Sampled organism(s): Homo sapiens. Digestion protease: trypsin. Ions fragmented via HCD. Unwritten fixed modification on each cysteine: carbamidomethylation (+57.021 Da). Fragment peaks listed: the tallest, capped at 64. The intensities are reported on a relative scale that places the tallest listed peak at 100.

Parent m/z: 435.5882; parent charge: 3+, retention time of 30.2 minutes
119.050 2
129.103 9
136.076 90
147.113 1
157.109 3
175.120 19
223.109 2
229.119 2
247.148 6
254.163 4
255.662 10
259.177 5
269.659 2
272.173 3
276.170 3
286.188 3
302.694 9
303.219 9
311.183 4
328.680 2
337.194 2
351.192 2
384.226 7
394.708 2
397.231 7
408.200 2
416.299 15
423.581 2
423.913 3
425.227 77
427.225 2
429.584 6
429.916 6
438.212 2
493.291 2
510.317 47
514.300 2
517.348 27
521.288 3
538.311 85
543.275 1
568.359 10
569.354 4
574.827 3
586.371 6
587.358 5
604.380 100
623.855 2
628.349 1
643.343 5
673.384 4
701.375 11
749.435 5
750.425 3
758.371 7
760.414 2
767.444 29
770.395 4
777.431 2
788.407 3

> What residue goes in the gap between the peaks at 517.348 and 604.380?
The separation is 87.032, consistent with serine (S) at residue mass 87.032.

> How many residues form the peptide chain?
Its length is 11 residues.

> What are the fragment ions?
175.120 (y1); 416.299 (y3); 517.348 (y4); 259.177 (y4++); 604.380 (y5); 302.694 (y5++); 767.444 (y6); 384.226 (y6++); 574.827 (y10++); 254.163 (b2); 311.183 (b3); 425.227 (b4); 538.311 (b5); 269.659 (b5++); 701.375 (b6); 351.192 (b6++); 788.407 (b7); 394.708 (b7++); 157.109 (y1-H2O); 286.188 (y2-NH3); 586.371 (y5-H2O); 587.358 (y5-NH3); 749.435 (y6-H2O); 408.200 (b4-NH3); 521.288 (b5-NH3); 770.395 (b7-H2O); 397.231 (a4); 510.317 (a5); 673.384 (a6); 760.414 (a7); 429.584 (prec-H2O+++); 429.916 (prec-NH3+++); 136.076 (immonium Y)

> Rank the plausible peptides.
RPGNIYSTLKR (0.99)

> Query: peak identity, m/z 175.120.
Peak at m/z 175.120, assigned y1: the last residue (R), charge 1+.

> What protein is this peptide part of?
Raftlin (RFTN1, Q14699), residues 15 to 25.

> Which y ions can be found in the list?
y1, y3, y4, y5, y6 and y10.